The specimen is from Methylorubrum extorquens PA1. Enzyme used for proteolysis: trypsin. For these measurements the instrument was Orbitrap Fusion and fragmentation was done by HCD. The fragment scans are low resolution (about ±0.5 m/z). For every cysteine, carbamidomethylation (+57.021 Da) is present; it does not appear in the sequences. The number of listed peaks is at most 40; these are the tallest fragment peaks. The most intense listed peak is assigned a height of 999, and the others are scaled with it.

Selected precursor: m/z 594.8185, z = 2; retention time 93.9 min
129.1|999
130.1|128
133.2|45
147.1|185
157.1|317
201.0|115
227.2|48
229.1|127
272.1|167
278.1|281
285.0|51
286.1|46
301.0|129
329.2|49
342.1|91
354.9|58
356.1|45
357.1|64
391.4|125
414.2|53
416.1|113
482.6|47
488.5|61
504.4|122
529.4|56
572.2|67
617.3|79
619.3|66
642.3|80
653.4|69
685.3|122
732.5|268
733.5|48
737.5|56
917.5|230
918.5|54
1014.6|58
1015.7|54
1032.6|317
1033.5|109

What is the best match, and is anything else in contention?
[Carbamyl]-IDGQDLLIMK
Confidence: 90%
Could also be: n/a

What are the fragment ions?
a1 = 129.1 | y1 = 147.1 | b1 = 157.1 | b2 = 272.1 | y2 = 278.1 | a3 = 301.0 | b3 = 329.2 | y3 = 391.4 | y4 = 504.4 | b5 = 572.2 | y5 = 617.3 | b6 = 685.3 | y6 = 732.5 | y6 13C = 733.5 | y8 = 917.5 | y8 13C = 918.5 | y9 = 1032.6 | y9 13C = 1033.5